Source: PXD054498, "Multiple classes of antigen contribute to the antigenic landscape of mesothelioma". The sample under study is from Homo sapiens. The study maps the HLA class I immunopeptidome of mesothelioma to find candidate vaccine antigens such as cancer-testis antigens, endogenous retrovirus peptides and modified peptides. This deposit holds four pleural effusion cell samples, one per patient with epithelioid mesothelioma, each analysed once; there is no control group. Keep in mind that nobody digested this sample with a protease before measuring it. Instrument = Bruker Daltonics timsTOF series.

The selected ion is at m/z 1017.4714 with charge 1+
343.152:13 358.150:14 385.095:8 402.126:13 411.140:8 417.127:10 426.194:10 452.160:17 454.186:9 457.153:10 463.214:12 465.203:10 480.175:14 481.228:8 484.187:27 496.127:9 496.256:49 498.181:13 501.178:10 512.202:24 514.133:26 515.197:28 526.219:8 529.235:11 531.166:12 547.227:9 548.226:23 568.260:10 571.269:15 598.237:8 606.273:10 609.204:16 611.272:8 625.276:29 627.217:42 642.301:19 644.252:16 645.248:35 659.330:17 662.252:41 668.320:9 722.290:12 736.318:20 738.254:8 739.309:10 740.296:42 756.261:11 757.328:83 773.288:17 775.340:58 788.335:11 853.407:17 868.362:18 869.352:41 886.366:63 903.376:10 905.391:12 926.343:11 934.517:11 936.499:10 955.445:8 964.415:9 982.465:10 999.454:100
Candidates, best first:
* IEIDNGDEL, 99%
Modifications: none; Bonds covered: 6 of 8; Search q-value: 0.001; Taxon: Homo sapiens; Observed mass: 1016.464 Da; Stretches of unproven order: I1-E2, N5-G6
Marked peaks: 343.152 = int(IDN), 358.150 = y3-H2O, 402.126 = int(DNGD), 547.227 = y5, 568.260 = b5-NH3, 625.276 = b6-NH3, 642.301 = b6, 644.252 = y6-H2O, 662.252 = y6, 739.309 = b7-H2O, 740.296 = b7-NH3, 757.328 = b7, 775.340 = y7, 868.362 = b8-H2O, 869.352 = b8-NH3, 886.366 = b8, 999.454 = precursor-H2O